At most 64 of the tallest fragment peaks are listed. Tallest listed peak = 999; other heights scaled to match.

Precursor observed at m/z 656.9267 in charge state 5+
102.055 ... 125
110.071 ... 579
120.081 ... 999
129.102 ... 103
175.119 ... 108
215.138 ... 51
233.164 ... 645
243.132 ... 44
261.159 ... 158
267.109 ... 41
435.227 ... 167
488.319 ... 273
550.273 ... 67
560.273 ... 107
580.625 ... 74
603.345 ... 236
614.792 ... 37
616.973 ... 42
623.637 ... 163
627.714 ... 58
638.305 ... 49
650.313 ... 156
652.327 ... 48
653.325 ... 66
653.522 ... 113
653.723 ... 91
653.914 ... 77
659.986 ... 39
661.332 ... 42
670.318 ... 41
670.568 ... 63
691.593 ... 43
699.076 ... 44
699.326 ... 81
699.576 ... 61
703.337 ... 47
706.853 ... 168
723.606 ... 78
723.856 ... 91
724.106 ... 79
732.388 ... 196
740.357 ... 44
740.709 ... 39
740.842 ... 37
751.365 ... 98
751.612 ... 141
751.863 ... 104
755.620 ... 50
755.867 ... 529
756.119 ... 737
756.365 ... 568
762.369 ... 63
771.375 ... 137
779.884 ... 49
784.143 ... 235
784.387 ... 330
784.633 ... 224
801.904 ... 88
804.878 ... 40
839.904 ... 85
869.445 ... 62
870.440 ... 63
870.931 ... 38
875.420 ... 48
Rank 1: FLEERKEELEEVAHELAETEHEN[Deamidated]TVLR
Posterior probability: 0.99
Mods: deamidation on N23
Calculated monoisotopic mass: 3279.5895 Da
Precursor error: +2.3 ppm
Matched intensity: 56%
Source protein: Outer dense fiber protein 2 (ODF2, Q5BJF6)
Position in protein: 154-180
Protein's organism: Homo sapiens
Precursor neutral mass: 3279.597 Da
Order taken from the database: F1-L2, E3-E10, T19-E20, T24-L26
Annotation: 102.06 = Imm-E; 110.07 = Imm-H; 120.08 = Imm-F; 175.12 = y1; 215.14 = internal-LE-CO; 233.16 = a2; 243.13 = internal-LE; 261.16 = b2; 267.11 = internal-HE; 435.23 = y7^2+; 488.32 = y4; 550.27 = y9^2+; 560.27 = y14^3+; 580.63 = b14^3+; 603.35 = y5; 614.79 = y10^2+; 616.97 = y16^3+; 623.64 = b15^3+; 650.31 = y11^2+; 652.33 = b10^2+; 653.33 = precursor-H2O^5+; 653.52 = precursor-NH3^5+; 653.72 = precursor-NH3^5+ 13C; 659.99 = y17^3+; 661.33 = b16^3+; 706.85 = y12^2+; 732.39 = y6; 762.37 = y13-H2O^2+; 771.38 = y13^2+; 801.90 = b13^2+; 839.90 = y14^2+; 869.45 = y7; 870.44 = b14^2+; 875.42 = y15^2+

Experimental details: Sample organism: Homo sapiens. Recorded for this sample: material: ejaculated spermatozoa. The protease used was trypsin. The experiment used HCD for fragmentation.